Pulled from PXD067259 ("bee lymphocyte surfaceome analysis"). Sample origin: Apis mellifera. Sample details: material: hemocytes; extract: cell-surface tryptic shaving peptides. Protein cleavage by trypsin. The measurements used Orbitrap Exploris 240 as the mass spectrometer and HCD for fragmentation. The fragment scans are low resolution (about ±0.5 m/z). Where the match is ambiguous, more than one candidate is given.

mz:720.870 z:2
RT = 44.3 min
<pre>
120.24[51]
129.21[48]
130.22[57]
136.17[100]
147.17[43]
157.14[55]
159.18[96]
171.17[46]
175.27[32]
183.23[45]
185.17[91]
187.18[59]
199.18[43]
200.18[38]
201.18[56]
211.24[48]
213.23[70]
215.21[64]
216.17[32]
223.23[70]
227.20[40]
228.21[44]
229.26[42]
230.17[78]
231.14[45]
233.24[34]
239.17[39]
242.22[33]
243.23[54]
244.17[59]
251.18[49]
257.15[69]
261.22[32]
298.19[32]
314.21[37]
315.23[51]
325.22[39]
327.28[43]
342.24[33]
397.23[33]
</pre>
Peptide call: unidentified
Neutral mass: 1439.725 Da